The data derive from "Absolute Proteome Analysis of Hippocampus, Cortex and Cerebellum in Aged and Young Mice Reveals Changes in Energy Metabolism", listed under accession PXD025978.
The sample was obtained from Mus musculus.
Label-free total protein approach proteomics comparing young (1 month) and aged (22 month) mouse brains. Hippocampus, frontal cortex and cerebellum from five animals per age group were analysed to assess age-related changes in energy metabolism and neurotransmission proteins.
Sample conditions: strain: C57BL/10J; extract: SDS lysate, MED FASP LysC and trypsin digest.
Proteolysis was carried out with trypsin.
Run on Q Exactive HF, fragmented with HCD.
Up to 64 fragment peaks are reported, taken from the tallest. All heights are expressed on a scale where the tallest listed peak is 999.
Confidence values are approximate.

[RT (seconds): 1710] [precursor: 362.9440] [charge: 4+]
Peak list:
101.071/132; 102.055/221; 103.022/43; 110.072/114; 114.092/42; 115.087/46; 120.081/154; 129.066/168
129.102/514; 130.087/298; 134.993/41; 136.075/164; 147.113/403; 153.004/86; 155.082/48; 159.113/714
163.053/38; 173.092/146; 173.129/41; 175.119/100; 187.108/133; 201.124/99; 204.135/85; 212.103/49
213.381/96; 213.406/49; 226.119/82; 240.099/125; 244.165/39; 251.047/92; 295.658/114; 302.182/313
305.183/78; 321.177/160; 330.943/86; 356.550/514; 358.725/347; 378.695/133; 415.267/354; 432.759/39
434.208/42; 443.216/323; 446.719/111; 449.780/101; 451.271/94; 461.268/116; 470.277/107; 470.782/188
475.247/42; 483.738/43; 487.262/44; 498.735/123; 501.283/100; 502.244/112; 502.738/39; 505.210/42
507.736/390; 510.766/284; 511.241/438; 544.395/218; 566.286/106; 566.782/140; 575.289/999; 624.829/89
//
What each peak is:
ion	m/z
y9++	575.289
y1-H2O	129.102
y1	147.113
y1-NH3	130.087
y8++	510.766
immonium E	102.055
y9-H2O++	566.286
b2	201.124
y7++	475.247
a2	173.129
Top hit: LSVEAREEMTRK
Estimated probability: 90%
Not ruled out: none close
Mods: none
Theoretical neutral mass: 1447.7453 Da
Error: +1.1 ppm
Cleavages seen: 5 of 11
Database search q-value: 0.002
Protein match: Neuroblastoma amplified sequence (Nbas, E9Q411)
Location: 1894-1905
Neutral mass: 1447.747 Da